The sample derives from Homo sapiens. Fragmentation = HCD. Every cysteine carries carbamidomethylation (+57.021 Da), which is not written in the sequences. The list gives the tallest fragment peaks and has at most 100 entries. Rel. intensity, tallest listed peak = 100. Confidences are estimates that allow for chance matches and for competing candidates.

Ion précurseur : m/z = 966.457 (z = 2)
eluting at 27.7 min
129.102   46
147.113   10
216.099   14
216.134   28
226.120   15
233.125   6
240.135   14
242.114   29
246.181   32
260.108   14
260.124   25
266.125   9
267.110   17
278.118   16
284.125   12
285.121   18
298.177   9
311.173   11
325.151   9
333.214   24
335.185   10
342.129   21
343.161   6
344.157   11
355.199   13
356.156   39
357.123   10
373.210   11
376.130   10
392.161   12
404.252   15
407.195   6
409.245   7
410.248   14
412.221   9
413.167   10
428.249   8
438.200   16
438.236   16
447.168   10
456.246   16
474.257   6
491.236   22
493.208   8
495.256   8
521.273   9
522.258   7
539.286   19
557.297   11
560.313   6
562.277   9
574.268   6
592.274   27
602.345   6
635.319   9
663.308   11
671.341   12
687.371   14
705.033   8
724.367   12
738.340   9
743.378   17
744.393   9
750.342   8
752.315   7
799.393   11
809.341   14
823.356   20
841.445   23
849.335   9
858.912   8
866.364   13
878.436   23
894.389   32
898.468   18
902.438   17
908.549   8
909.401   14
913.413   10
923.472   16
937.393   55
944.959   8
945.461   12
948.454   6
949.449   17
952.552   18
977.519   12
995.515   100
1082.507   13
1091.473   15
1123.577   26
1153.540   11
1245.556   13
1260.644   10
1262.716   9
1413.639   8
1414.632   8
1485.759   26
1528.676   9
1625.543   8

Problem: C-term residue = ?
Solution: Valine (V)

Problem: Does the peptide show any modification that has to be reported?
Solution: Yes, this peptide carries carbamylation on the N-terminus.

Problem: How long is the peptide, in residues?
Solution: Peptide length = 20 residues.

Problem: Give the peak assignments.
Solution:
m/z 246.181: y2+
m/z 333.214: y3+
m/z 404.252: y4+
m/z 687.371: y7+
m/z 744.393: y8+
m/z 841.445: y9+
m/z 898.468: y10+
m/z 995.515: y11+
m/z 1123.577: y13+
m/z 1260.644: y14+
m/z 1485.759: y16+
m/z 743.378: y16++
m/z 858.912: y18++
m/z 216.099: b2+
m/z 376.130: b3+
m/z 447.168: b4+
m/z 809.341: b7+
m/z 866.364: b8+
m/z 937.393: b9+
m/z 1091.473: b11+
m/z 1245.556: b13+
m/z 1413.639: b15+
m/z 1528.676: b16+
m/z 977.519: y11-H2O+
m/z 849.335: b8-NH3+
m/z 909.401: a9+
m/z 226.120: internal-GAP
m/z 266.125: internal-HGA
m/z 284.125: internal-PAD
m/z 438.200: internal-PGPAD
m/z 491.236: internal-PQHGA
m/z 1414.632: b15+ M+1

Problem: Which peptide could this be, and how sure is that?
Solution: [+43.0058]-ATCAPQHGAPGPGPADASKV, 0.99

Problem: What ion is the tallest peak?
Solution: m/z 995.515 corresponds to y11+, i.e. the last 11 residues (PGPGPADASKV), charge 1+.